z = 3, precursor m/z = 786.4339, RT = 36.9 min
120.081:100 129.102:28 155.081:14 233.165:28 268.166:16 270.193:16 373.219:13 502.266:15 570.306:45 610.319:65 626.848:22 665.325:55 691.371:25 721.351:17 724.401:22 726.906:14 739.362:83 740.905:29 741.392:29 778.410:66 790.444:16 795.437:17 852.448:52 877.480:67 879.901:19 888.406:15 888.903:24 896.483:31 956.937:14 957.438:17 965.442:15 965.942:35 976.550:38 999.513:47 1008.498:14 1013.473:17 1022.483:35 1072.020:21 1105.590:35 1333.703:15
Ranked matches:
1. LRPEIDATKDLEVVLYETPR | 0.99
Mods: none
Calculated mass: 2356.2638 Da
Explained intensity: 42%
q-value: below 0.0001
Observed mass: 2356.280 Da
Residues whose order the peaks leave open: L1-R2, P3-D6, T18-R20
Fragment ions: 877.480: y7, 778.410: y6, 665.325: y5, 570.306: b10++, 976.550: y8, 1105.590: y9, 896.483: b8, 740.905: b13++, 691.371: b12++, 724.401: b6, 626.848: b11++, 795.437: b7, 270.193: b2, 790.444: b14++, 1333.703: y11, 502.266: y4, 373.219: y3
Likely co-fragmented peptide: EGGFQHNSDFKEQVTAPGLVFIEGGTFTK, charge 4, m/z 785.89; its peaks: 610.319: y6, 739.362: y7, 852.448: y8, 999.513: y9

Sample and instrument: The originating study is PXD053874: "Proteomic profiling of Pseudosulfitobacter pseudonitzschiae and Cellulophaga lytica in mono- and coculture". The study covers Cellulophaga lytica and Pseudosulfitobacter pseudonitzschiae. The sample: material: cells from agar colonies; medium: RMAR agar (1.2% agar). The enzyme used for digestion was trypsin. Acquisition: HCD on Orbitrap Exploris 480.